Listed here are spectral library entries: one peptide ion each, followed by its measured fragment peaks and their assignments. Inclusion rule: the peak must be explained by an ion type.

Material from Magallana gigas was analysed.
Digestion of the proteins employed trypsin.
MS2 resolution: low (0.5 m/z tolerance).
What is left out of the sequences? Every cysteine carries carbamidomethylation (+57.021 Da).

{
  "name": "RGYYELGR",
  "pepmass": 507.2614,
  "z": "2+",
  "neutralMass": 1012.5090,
  "mz_array": [858.4, 857.5, 839.4, 800.5, 782.4, 670.4, 669.4, 652.3, 637.4, 540.3, 498.0, 345.3, 215.1, 175.2, 158.1],
  "intensity_array": [21, 45, 41, 13, 28, 29, 91, 18, 14, 13, 100, 69, 11, 16, 12],
  "ann": ["y7+ iso1", "y7+", "b7+", "y6+", "b6+", "b5+ iso1", "b5+", "b5-NH3+", "y5+", "b4+", "precursor-H2O++", "y3+", "y2-NH3+", "y1+", "y1-NH3+"]
}
Estimated probability: 99%

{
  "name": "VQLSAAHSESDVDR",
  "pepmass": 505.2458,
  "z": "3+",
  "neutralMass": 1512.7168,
  "mz_array": [708.0, 644.0, 587.4, 543.9, 486.3, 341.2, 228.1, 211.2],
  "intensity_array": [5, 100, 19, 2, 2, 2, 8, 3],
  "ann": ["y13++", "y12++", "y11++", "y10++", "y4-H2O+", "b3+", "b2+", "b2-NH3+"]
}
Estimated probability: 99%

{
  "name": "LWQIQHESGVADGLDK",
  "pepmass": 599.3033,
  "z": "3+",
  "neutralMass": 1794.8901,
  "mz_array": [861.4, 841.8, 775.3, 774.4, 749.0, 740.1, 685.0, 628.4, 619.4, 618.4, 589.6, 564.4, 547.3, 428.3, 300.2, 272.3, 244.2],
  "intensity_array": [4, 11, 4, 9, 100, 36, 30, 5, 15, 13, 30, 13, 5, 8, 15, 4, 4],
  "ann": ["y9+", "y15++", "y8+ iso1", "y8+", "y14++", "y14-H2O++", "y13++", "y12++", "y12-H2O++", "y6+", "b10++", "y11++", "y5+", "b3+", "b2+", "a2+", "y2-H2O+"]
}
Estimated probability: 99%

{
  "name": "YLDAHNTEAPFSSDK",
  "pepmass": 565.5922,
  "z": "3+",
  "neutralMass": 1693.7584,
  "mz_array": [1015.4, 751.3, 709.9, 700.9, 681.4, 680.3, 652.5, 583.3, 557.0, 508.3, 499.4, 472.8, 376.4, 340.9, 277.2, 249.2],
  "intensity_array": [8, 12, 100, 16, 10, 34, 8, 7, 32, 23, 12, 14, 8, 28, 8, 15],
  "ann": ["b9+", "y7+", "y13++", "y13-H2O++", "y6+ iso1", "y6+", "y12++", "y5+", "b10++", "b9++", "b9-H2O++", "b8++", "y7++", "y6++", "b2+", "a2+"]
}
Estimated probability: 99%

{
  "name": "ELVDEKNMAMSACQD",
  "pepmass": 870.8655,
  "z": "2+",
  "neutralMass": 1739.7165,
  "mz_array": [1479.6, 1399.6, 1320.6, 1319.6, 1301.7, 1284.6, 1249.6, 1248.6, 1162.6, 1161.6, 1144.6, 1143.5, 1031.6, 1030.5, 1027.3, 960.6, 959.4, 913.5, 862.1, 828.5, 783.3, 782.3, 740.5, 711.3, 581.3, 580.2, 493.2, 422.2],
  "intensity_array": [15, 13, 17, 32, 7, 11, 12, 22, 41, 100, 12, 17, 20, 48, 13, 7, 24, 8, 18, 8, 8, 36, 13, 54, 8, 53, 11, 31],
  "ann": ["b13+", "y12+", "b12+ iso1", "b12+", "b12-H2O+", "y11+", "b11+ iso1", "b11+", "b10+ iso1", "b10+", "b10-H2O+ iso1", "b10-H2O+", "b9+ iso1", "b9+", "y9+", "b8+ iso1", "b8+", "y8+", "precursor-H2O++", "b7+", "y7+ iso1", "y7+", "b13++", "y6+", "y5+ iso1", "y5+", "y4+", "y3+"]
}
Estimated probability: 99%

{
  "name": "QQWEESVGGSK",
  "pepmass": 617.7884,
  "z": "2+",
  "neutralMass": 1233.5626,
  "mz_array": [979.4, 978.4, 793.4, 792.4, 685.3, 684.2, 664.3, 663.3, 609.0, 555.2, 535.2, 534.2, 490.0, 427.2, 426.2, 348.3],
  "intensity_array": [2, 4, 2, 4, 1, 3, 3, 8, 100, 5, 3, 8, 10, 1, 4, 4],
  "ann": ["y9+ iso1", "y9+", "y8+ iso1", "y8+", "b5-NH3+ iso1", "b5-NH3+", "y7+ iso1", "y7+", "precursor-H2O++", "b4-NH3+", "y6+ iso1", "y6+", "y9++", "b3-NH3+ iso1", "b3-NH3+", "y4+"]
}
Estimated probability: 99%